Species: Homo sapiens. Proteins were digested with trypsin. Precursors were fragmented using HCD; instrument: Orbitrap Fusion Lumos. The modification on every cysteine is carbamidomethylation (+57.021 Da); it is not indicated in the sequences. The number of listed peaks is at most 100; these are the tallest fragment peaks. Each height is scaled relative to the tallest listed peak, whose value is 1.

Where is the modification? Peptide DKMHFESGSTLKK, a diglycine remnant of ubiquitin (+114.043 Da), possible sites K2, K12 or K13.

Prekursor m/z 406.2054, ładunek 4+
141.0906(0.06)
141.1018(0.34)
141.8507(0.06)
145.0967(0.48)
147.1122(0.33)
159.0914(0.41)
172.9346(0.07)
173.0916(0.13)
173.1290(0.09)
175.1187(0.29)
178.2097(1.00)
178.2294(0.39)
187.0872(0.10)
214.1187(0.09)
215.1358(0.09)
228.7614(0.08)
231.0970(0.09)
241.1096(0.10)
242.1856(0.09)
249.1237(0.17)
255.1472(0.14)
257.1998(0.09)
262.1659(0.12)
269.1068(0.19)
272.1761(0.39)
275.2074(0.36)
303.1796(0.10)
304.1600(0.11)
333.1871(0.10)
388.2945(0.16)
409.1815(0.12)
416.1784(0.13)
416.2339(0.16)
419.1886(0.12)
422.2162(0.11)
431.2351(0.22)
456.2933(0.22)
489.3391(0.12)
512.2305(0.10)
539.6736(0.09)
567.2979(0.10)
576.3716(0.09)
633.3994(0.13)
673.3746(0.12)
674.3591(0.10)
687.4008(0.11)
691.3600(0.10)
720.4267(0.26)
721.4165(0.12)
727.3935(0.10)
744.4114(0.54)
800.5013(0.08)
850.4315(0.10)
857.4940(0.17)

There is a fit between y2 at 275.2074, y3 at 388.2945 and y7 at 720.4267 and K2, and none between y2 at 275.2074, y3 at 388.2945 and y7 at 720.4267 and K12. A fit to y1 at 147.1122, y2 at 275.2074 and y7 at 720.4267 is obtained with K2 and not with K13. The modification resides on K2; written in full, DK(+114.04)MHFESGSTLKK.

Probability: 99%
Fragment matches: y1 at 147.1122, y2 at 275.2074, y3 at 388.2945, y8-H2O²⁺ at 416.2339, y11³⁺ at 422.2162, y4 at 489.3391, y10²⁺ at 567.2979, y5 at 576.3716, y6 at 633.3994, y7 at 720.4267